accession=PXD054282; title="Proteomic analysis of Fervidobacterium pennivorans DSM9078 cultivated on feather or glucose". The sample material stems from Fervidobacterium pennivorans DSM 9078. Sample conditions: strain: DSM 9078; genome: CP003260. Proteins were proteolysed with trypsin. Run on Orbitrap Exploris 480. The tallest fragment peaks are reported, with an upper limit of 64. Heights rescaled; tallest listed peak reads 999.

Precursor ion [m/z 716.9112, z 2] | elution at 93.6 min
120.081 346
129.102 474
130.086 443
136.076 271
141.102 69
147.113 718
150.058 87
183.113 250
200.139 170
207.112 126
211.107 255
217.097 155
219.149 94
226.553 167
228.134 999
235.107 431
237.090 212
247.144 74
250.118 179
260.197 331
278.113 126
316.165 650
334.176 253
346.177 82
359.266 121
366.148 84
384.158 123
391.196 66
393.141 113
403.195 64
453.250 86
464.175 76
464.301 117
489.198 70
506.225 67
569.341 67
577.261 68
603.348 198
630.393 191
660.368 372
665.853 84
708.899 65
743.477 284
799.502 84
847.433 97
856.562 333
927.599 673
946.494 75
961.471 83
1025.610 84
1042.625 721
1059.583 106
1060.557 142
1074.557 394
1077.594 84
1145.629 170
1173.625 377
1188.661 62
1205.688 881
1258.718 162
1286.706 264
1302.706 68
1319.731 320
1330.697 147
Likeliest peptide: INYDALIRDVLK (99%)
PTMs: none | Calculated monoisotopic mass: 1431.8086 Da | Precursor mass error: -0.5 ppm | Matched intensity: 69% | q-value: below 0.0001 | From protein: ABC-type dipeptide transport system, periplasmic component (Ferpe_0761, H9UBI5) | Cleavage: one end was not made by the enzyme
Explained peaks: y1-H2O at 129.102, y1-NH3 at 130.086, immonium Y at 136.076, y1 at 147.113, a2 at 200.139, b2-NH3 at 211.107, b2 at 228.134, int. NY-CO at 250.118, y2 at 260.197, int. NY at 278.113, y3 at 359.266, b3 at 391.196, int. NYD at 393.141, int. NYDA at 464.175, y8²⁺ at 464.301, b4-NH3 at 489.198, b4 at 506.225, b5 at 577.261, y10²⁺ at 603.348, y5 at 630.393, y11²⁺ at 660.368, y6 at 743.477, y7 at 856.562, y8 at 927.599, y9 at 1042.625, b9 at 1074.557, a10 at 1145.629, b10 at 1173.625, y10-NH3 at 1188.661, y10 at 1205.688, a11 at 1258.718, b11 at 1286.706, y11-NH3 at 1302.706, y11 at 1319.731